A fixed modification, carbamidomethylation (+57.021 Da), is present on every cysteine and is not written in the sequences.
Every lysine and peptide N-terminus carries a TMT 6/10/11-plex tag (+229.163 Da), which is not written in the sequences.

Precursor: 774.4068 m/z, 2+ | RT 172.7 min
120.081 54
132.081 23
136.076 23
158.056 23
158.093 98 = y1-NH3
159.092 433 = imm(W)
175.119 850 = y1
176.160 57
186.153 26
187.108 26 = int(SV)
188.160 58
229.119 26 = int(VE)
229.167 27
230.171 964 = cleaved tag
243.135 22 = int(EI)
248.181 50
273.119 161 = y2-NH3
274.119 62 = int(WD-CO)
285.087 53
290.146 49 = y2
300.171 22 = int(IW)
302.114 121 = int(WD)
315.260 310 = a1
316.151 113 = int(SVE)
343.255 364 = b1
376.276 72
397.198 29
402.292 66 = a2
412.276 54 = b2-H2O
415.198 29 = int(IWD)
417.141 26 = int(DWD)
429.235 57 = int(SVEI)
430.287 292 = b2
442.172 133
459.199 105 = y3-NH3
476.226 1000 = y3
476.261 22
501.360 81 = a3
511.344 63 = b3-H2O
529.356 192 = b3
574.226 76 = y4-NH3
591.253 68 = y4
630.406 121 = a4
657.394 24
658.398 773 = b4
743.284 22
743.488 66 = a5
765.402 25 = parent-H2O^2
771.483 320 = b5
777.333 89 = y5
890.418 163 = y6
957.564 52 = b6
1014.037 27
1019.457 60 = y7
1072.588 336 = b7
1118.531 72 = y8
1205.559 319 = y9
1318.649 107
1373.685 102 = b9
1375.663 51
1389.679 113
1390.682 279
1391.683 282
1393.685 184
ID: LSVEIWDWDR [almost certain]
Monoisotopic mass: 1546.7983 Da
Mass error: +0.5 ppm
Matched intensity: 83%
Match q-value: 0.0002
From protein: Protein kinase C alpha type (PRKCA, P17252)
Position in protein: 240-249
Order not fixed by the main ion series: none

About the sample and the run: Organism(s): Homo sapiens. Conditions of this sample: material: lung tissue; clinical group: never-smoker lung adenocarcinoma without EGFR or ALK alteration; extract: tryptic peptides, high-pH reversed-phase fraction, global proteome; fraction: 24. Protease used: trypsin. Mass spectrometer: Q Exactive. Fragmentation method: HCD.